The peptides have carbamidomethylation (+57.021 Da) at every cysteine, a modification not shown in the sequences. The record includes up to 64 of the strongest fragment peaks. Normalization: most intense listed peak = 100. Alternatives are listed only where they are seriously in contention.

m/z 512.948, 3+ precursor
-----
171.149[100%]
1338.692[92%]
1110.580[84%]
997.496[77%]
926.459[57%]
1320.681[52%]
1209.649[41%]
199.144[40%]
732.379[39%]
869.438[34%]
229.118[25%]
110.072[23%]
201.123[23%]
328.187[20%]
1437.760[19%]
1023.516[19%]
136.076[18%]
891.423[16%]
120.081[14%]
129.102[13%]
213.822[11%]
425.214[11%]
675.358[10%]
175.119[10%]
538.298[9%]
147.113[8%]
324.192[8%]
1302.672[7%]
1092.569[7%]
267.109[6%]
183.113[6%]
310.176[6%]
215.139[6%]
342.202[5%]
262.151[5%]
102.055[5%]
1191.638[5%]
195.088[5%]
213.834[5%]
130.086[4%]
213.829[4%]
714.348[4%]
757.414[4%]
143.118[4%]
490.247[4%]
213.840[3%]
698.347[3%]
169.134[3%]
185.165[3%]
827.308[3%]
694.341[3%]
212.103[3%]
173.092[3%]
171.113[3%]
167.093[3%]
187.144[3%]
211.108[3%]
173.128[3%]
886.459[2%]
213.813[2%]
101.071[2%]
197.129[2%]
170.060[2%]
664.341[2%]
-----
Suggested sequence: VVEVLAGHGHLYSR
Assignment confidence: 99%
Competing matches: n/a
Modifications: none
Elemental formula: C69H109N21O19
Calculated monoisotopic mass: 1535.8209 Da
Explained intensity: 82%
Bonds covered: 13 of 13
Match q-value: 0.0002
From protein: Fatty acid synthase (FASN, P49327)
Location: 1242-1255
Protein's organism: Homo sapiens
Precursor neutral mass: 1535.822 Da
Order not fixed by the main ion series: none
Fragment annotation:
- 102.055: Imm-E
- 110.072: Imm-H
- 136.076: Imm-Y
- 167.093: internal-GH-CO
- 171.149: a2
- 175.119: y1
- 195.088: internal-GH
- 199.144: b2
- 201.123: internal-VE-CO
- 211.108: internal-VE-H2O
- 229.118: internal-VE
- 262.151: y2
- 310.176: b3-H2O
- 324.192: internal-EVL-H2O
- 328.187: b3
- 342.202: internal-EVL
- 425.214: y3
- 490.247: y9-H2O²⁺
- 538.298: y4
- 675.358: y5
- 732.379: y6
- 869.438: y7
- 926.459: y8
- 997.496: y9
- 1092.569: y10-H2O
- 1110.580: y10
- 1191.638: y11-H2O
- 1209.649: y11
- 1320.681: y12-H2O
- 1338.692: y12
- 1437.760: y13

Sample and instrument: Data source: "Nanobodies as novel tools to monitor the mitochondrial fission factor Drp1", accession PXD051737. The specimen is from Homo sapiens. Conditions of this sample: strain: HEK293; material: cell lysate pull-down (bound fraction); extract: nanotrap immunoprecipitation. Proteolytic enzyme: trypsin. Instrument for these spectra: Q Exactive HF. Multiply charged fragments may be listed at their singly charged m/z, since the data were charge-deconvoluted.